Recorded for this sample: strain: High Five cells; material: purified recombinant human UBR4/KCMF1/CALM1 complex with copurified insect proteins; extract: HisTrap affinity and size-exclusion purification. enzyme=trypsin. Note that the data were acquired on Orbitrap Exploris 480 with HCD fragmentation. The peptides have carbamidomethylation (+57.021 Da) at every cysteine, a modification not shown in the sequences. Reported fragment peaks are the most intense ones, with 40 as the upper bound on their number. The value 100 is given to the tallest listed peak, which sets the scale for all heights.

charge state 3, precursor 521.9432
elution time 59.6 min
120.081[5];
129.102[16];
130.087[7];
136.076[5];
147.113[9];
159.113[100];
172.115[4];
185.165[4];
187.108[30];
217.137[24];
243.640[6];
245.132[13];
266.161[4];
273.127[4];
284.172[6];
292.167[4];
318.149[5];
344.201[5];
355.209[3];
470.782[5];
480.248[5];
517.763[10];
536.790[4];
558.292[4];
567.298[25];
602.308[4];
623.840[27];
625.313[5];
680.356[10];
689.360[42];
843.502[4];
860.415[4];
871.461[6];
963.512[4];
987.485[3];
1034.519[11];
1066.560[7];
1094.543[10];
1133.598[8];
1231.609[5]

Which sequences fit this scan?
{"SVMLVYSRLCAHK": "99%"}

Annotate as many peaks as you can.
- 129.102: y1-18
- 130.087: y1-17
- 136.076: immonium Y
- 147.113: y1
- 159.113: a2
- 187.108: b2
- 217.137: internal ML-28
- 245.132: internal ML
- 266.161: y2-18
- 284.172: y2
- 318.149: b3
- 344.201: internal VML
- 355.209: y3
- 517.763: y8(2+)
- 558.292: y9-18(2+)
- 567.298: y9(2+)
- 623.840: y10(2+)
- 680.356: y11-18(2+)
- 689.360: y11(2+)
- 871.461: y7
- 1034.519: y8
- 1133.598: y9

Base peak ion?
You are looking at a2 at m/z 159.113, which corresponds to the first 2 residues (SV), charge 1+, minus CO.

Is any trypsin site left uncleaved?
Number missed: 1, directly after R8.

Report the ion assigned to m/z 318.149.
The identity of the m/z 318.149 peak is b3: the first 3 residues (SVM), charge 1+.

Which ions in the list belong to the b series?
b2 and b3.